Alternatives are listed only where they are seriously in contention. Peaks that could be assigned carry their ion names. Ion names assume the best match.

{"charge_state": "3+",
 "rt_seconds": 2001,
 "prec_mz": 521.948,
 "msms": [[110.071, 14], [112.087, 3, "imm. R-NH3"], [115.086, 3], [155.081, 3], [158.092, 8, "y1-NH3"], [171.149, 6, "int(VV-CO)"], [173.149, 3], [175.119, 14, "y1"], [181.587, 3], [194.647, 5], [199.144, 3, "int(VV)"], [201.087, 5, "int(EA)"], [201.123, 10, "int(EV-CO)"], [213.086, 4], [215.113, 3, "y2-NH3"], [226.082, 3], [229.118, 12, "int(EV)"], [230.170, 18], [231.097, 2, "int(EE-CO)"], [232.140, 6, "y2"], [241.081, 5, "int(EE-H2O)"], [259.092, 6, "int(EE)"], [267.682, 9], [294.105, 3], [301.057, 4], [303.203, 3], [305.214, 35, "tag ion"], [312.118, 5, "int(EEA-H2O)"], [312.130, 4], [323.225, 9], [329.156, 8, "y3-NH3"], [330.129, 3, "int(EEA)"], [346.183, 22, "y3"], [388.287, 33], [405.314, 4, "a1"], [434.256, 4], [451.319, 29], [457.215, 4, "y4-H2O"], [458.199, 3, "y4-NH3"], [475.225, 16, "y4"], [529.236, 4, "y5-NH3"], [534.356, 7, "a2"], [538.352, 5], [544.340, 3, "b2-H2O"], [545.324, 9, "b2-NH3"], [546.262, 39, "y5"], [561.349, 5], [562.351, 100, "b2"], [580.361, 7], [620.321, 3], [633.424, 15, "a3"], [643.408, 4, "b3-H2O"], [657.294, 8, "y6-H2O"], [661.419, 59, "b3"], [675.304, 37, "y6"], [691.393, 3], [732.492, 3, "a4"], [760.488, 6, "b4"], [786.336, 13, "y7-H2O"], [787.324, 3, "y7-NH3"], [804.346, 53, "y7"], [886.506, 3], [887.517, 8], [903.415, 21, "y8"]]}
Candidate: K(tmtpro)EVVEEAENGR
ID confidence: likely, 75%
Alternatives: (tmtpro)-KEVVEEAENGR, unlikely, 25%
The doubt is over which residue is modified.
Species: Mus musculus
Observed mass: 1562.822 Da

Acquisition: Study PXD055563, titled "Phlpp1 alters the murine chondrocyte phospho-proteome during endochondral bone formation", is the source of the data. The biological material was derived from Mus musculus. Conditions of this sample: material: chondrocytes; extract: total protein (unenriched); fraction: 04. Digest: trypsin. Instrument of acquisition: Orbitrap Fusion Lumos.